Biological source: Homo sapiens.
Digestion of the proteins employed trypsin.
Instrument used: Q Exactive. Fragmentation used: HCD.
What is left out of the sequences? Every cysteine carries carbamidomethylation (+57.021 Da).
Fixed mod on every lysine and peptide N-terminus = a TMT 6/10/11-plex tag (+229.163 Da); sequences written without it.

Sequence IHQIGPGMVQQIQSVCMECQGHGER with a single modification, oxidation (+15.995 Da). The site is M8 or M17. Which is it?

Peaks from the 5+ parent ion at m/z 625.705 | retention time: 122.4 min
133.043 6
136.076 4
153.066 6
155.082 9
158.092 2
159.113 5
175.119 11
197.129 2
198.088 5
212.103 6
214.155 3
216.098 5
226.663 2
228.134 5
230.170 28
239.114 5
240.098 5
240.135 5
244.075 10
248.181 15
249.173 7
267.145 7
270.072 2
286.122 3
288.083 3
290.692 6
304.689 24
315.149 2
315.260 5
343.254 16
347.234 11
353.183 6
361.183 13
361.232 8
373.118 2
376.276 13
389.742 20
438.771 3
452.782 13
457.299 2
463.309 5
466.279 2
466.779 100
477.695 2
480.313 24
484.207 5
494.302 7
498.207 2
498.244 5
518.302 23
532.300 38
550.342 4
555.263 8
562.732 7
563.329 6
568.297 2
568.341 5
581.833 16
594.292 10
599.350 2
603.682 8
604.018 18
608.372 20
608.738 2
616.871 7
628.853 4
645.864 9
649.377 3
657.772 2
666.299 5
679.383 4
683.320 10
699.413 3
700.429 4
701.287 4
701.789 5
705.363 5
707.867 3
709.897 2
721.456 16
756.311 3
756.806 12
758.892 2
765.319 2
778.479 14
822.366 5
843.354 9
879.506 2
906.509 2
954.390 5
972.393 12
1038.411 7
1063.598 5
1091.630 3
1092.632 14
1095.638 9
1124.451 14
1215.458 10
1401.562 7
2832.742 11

The modification sits at M17, so the peptide is IHQIGPGMVQQIQSVCM(ox)ECQGHGER. When tested against b8++ at 532.300, b9++ at 581.833 and b10++ at 645.864, the placement at M17 holds and the placement at M8 does not.

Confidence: 0.90
Annotated peaks: [(133.04, "immonium C(cam)"), (155.08, "internal-GP"), (158.09, "y1-NH3"), (175.12, "y1"), (198.09, "internal-QS-H2O"), (212.10, "internal-GPG"), (216.10, "internal-QS"), (228.13, "internal-VQ"), (230.17, "intact tag"), (286.12, "internal-PGM"), (304.69, "b3++"), (315.26, "a1"), (343.25, "b1"), (361.18, "y3"), (361.23, "b4++"), (389.74, "b5++"), (466.78, "b7++"), (477.70, "y8-H2O++"), (480.31, "b2"), (498.24, "y4"), (532.30, "b8++"), (555.26, "y5"), (581.83, "b9++"), (608.37, "b3"), (645.86, "b10++"), (666.30, "y6-NH3"), (683.32, "y6"), (709.90, "b11++"), (721.46, "b4"), (778.48, "b5"), (843.35, "y7"), (954.39, "y8-H2O"), (972.39, "y8"), (1063.60, "b8"), (1215.46, "y10-CH4SO"), (1401.56, "y12-CH4SO")]